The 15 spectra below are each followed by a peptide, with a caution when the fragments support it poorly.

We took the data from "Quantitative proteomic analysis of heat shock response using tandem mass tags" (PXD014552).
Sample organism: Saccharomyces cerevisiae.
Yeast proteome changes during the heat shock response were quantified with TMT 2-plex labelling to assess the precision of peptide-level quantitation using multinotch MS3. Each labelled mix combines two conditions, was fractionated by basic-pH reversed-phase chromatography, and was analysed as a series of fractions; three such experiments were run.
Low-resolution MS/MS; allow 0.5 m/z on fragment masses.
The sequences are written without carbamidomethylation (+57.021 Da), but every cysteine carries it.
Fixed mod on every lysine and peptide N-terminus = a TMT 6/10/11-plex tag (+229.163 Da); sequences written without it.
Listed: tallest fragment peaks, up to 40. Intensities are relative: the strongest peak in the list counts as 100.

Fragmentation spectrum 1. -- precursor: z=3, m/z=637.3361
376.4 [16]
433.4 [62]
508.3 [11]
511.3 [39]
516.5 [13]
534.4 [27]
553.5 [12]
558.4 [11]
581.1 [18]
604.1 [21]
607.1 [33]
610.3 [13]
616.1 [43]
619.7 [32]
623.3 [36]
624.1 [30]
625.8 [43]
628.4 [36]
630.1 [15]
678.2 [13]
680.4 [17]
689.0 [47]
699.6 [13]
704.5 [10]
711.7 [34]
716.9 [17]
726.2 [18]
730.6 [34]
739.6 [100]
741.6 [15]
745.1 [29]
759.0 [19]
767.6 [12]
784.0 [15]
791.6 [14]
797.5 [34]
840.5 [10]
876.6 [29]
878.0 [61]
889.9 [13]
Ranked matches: no reliable match

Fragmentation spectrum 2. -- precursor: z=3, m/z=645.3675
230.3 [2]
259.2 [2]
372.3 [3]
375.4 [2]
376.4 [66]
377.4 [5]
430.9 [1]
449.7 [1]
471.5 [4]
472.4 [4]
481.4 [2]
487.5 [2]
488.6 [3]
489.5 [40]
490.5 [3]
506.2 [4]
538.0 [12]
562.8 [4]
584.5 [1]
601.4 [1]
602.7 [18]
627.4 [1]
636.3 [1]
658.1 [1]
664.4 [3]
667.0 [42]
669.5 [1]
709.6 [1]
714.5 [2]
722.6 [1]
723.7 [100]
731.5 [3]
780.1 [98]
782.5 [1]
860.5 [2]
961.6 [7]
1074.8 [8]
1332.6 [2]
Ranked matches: no peptide assigned

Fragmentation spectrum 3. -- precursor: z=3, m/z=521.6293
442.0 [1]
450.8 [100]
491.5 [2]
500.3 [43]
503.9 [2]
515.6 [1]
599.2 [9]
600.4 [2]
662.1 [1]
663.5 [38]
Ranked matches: no reliable match

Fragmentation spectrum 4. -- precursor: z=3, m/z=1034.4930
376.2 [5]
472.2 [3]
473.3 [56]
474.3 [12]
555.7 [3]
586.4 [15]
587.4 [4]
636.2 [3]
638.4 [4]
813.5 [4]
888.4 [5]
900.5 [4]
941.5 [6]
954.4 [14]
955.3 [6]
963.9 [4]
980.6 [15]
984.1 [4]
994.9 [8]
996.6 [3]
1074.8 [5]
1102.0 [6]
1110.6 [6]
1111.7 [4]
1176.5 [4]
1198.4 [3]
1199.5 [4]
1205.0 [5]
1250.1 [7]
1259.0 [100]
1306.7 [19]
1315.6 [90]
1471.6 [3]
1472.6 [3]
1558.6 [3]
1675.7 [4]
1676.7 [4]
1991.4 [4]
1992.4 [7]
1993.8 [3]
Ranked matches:
- CMDCGTPFCLSDTGCPLSNIIPK (high)
Fragment matches:
| m/z | ion |
|---|---|
| 376.2 | y1 |
| 473.3 | y2 |
| 474.3 | y2 iso1 |
| 555.7 | y8^2+ |
| 586.4 | y3 |
| 587.4 | y3 iso1 |
| 636.2 | b3 |
| 813.5 | y5 |
| 888.4 | b13^2+ |
| 900.5 | y6 |
| 954.4 | b6 |
| 955.3 | b6 iso1 |
| 1074.8 | y17^2+ |
| 1110.6 | y8 |
| 1111.7 | y8 iso1 |
| 1198.4 | b8 |
| 1259.0 | b20^2+ |
| 1315.6 | b21^2+ |
| 1471.6 | b10 |
| 1472.6 | b10 iso1 |
| 1558.6 | b11 |

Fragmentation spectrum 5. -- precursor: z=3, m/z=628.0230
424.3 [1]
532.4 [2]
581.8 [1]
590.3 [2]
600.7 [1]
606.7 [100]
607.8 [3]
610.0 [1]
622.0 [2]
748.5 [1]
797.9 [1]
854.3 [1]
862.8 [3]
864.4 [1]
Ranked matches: no peptide assigned

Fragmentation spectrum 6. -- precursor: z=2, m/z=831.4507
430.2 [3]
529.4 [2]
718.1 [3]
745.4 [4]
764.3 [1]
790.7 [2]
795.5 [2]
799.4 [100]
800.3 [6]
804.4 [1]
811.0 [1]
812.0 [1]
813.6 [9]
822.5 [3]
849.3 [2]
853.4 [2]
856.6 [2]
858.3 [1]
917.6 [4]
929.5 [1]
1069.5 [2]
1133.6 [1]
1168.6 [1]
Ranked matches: no reliable match

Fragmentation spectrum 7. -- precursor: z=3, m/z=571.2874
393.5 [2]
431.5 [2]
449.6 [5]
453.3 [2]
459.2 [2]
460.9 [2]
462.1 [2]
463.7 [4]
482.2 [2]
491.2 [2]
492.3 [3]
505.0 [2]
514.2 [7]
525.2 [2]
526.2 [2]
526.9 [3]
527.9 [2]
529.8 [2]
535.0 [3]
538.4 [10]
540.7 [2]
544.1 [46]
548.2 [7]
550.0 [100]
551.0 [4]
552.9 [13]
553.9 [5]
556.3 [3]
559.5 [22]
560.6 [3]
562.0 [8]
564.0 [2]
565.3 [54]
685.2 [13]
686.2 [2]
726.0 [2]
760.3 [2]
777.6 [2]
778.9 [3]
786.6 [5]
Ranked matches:
- QLGM(+15.99)NHTHSAQSR (high)
Fragment matches:
| m/z | ion |
|---|---|
| 548.2 | y5 |
| 565.3 | parent-H2O^3+ |
| 685.2 | y6 |
| 686.2 | y6 iso1 |

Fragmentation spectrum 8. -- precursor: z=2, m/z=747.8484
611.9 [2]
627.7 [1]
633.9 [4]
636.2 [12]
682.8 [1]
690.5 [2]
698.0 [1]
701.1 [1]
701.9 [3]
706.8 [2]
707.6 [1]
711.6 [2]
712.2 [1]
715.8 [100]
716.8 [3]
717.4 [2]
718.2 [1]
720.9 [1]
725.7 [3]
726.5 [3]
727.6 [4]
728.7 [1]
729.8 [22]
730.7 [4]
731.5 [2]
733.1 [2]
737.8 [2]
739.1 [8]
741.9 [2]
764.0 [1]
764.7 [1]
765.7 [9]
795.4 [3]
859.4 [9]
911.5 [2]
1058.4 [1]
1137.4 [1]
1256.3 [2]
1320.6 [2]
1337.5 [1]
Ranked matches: unknown

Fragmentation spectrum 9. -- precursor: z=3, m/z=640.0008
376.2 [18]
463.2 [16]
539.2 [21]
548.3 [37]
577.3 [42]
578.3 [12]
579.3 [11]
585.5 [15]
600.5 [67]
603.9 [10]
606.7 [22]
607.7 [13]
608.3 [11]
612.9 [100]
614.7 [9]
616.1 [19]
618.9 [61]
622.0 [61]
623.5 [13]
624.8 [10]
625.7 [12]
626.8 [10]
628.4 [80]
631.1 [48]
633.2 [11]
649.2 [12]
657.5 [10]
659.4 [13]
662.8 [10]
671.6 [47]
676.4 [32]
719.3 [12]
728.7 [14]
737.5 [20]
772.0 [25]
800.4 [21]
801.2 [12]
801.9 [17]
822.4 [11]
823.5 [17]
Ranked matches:
- YCNGVGNTFVNSK (high)
Fragment matches:
| m/z | ion |
|---|---|
| 376.2 | y1 |
| 463.2 | y2 or y6^2+ |
| 548.3 | y8^2+ or b8^2+ |
| 577.3 | y3 |
| 578.3 | y3 iso1 |
| 612.9 | b9-H2O^2+ |
| 622.0 | b9^2+ |
| 671.6 | b10^2+ |
| 676.4 | y4 |
| 719.3 | b11-H2O^2+ |
| 772.0 | b12^2+ |
| 823.5 | y5 |

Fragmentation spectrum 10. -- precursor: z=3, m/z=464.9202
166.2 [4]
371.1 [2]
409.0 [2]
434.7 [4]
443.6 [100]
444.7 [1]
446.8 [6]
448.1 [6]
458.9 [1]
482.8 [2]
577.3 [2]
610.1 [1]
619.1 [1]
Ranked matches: none found

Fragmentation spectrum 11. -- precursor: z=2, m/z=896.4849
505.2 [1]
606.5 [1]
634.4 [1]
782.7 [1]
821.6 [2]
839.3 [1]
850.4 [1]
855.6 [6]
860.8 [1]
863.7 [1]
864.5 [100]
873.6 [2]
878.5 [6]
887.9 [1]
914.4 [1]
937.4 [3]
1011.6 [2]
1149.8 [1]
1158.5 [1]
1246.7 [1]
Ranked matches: unidentified

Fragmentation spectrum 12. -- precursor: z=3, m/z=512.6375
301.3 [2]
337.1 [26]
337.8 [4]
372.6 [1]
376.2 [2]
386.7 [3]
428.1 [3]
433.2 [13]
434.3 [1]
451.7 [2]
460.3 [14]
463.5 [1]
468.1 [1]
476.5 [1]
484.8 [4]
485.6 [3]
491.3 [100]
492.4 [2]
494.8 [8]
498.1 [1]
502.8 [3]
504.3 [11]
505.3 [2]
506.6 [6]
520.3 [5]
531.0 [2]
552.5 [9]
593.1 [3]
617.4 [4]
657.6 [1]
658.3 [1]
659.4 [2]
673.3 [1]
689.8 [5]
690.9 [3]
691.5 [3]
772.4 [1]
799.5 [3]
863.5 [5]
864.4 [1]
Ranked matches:
- RATDVM(+15.99)LAGK (high)
Fragment matches:
| m/z | ion |
|---|---|
| 337.1 | b4^2+ |
| 386.7 | b5^2+ |
| 433.2 | y2 |
| 434.3 | y2 iso1 |
| 460.3 | b6^2+ |
| 504.3 | y3 |
| 505.3 | y3 iso1 |
| 506.6 | parent-H2O^3+ |
| 552.5 | b8^2+ |
| 617.4 | y4 |
| 772.4 | b5 |
| 863.5 | y6 |
| 864.4 | y6 iso1 |

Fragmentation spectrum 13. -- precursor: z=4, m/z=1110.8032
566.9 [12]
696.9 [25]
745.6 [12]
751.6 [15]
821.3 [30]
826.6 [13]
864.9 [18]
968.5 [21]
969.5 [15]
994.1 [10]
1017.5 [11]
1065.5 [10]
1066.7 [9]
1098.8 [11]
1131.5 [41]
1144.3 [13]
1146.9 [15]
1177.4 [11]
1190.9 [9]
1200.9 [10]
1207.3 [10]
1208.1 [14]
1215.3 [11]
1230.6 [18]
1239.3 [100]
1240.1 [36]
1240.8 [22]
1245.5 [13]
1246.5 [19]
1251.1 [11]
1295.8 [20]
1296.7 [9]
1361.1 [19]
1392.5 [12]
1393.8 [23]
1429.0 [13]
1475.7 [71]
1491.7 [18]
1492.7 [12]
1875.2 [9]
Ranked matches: no confident match

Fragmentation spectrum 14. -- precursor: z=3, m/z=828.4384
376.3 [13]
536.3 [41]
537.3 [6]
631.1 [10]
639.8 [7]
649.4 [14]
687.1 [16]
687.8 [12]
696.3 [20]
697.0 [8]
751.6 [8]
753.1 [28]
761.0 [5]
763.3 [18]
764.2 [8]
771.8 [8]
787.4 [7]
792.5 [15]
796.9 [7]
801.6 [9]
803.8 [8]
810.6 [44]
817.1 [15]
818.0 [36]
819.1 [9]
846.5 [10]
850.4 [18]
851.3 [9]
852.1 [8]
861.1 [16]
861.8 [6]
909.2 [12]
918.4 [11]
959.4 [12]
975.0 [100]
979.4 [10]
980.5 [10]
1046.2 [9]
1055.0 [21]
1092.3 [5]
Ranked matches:
- SHFNALYDTLLESNLCK (high)
Fragment matches:
| m/z | ion |
|---|---|
| 376.3 | y1 |
| 536.3 | y2 |
| 537.3 | y2 iso1 |
| 639.8 | b9^2+ |
| 649.4 | y3 |
| 687.8 | b10-NH3^2+ or b10-H2O^2+ |
| 696.3 | b10^2+ |
| 753.1 | b11^2+ |
| 850.4 | y5 |
| 851.3 | y5 iso1 |
| 852.1 | b13-H2O^2+ |
| 861.1 | b13^2+ |
| 909.2 | b14-H2O^2+ |
| 918.4 | b14^2+ |
| 979.4 | y6 |
| 1055.0 | b16^2+ |

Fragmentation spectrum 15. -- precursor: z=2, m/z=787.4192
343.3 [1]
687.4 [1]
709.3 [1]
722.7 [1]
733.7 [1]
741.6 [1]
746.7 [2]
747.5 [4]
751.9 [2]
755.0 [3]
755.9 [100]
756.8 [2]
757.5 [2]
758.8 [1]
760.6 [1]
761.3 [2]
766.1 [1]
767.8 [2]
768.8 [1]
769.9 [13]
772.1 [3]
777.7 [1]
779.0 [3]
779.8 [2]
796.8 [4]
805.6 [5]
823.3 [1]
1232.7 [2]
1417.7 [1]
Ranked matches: unassigned